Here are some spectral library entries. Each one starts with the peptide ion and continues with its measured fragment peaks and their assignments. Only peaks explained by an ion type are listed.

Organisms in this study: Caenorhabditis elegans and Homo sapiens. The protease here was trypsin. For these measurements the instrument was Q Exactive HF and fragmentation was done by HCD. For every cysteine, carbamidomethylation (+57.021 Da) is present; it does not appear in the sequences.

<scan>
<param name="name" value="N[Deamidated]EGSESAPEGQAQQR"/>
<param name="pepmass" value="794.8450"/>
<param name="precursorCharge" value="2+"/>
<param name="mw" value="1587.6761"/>
<mz>913.447 687.351 1071.517 245.076 984.482 217.082 175.118 302.097 502.274 500.162 371.120 389.126 303.176 816.397 274.103 457.228 227.102</mz>
<y>100 22 21 16 14 13 11 9 7 6 6 5 4 3 3 3 3</y>
<annotation>"y8" "y6" "y10" "b2" "y9" "a2" "y1" "b3" "y4" "b5-H2O" "b4-H2O" "b4" "y2" "y7" "a3" "y8²⁺" "int. PE"</annotation>
</scan>
Conf.: 99%

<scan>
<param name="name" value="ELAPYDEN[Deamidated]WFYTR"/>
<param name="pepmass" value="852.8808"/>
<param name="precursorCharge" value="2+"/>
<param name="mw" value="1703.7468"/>
<mz>215.139 233.128 1131.473 243.134 1391.587 772.377 136.076 1294.534 175.119 376.150 1016.450 120.081 586.295 887.395 261.125 696.301 439.228 169.096 620.220 225.123 276.167 141.102 1463.642 1462.642 159.091 505.194 296.160 282.180</mz>
<y>100 89 77 67 65 62 45 41 39 35 34 29 27 23 22 21 21 21 19 19 18 17 12 10 9 8 7 6</y>
<annotation>"a2" "int. PY-CO" "y8" "b2" "y10" "y5" "imm. Y" "y9" "y1" "int. PYD" "y7" "imm. F" "y4" "y6" "int. PY" "y10²⁺" "y3" "int. AP" "int. PYDEN[Deamidated]" "b2-H2O" "y2" "int. AP-CO" "y11 M+1" "y11" "imm. W" "int. PYDE" "b3-H2O" "int. LAP"</annotation>
</scan>
Conf.: 99%